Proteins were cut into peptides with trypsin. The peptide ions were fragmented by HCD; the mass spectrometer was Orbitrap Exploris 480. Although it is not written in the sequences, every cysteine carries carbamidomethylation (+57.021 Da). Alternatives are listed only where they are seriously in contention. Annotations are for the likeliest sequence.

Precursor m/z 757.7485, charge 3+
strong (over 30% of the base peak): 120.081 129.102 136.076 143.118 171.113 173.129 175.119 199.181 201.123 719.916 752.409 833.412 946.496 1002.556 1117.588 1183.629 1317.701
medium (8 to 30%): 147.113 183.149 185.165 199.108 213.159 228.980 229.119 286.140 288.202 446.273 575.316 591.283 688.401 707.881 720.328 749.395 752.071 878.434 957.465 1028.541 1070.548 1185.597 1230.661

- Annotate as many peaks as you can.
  {"175.119": "y1", "591.283": "y5", "720.328": "y6", "833.412": "y7", "946.496": "y8", "201.123": "b2", "957.465": "b8", "1070.548": "b9", "1183.629": "b10", "719.916": "b12²⁺", "173.129": "a2", "752.071": "p-NH3³⁺", "752.409": "p-NH3³⁺ iso1"}

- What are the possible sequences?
  TVEQVRDEILK(me)ILESSQNR
Assignment confidence: very likely, 90%

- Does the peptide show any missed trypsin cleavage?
  Yes: after R6 (1 in all).

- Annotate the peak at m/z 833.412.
  Ion: y7. m/z: 833.412. Corresponds to the last 7 residues (LESSQNR), charge 1+.

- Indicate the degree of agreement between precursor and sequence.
  The error is +0.3 ppm relative to the theoretical m/z of 757.7483.

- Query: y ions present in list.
  y1, y5, y6, y7 and y8.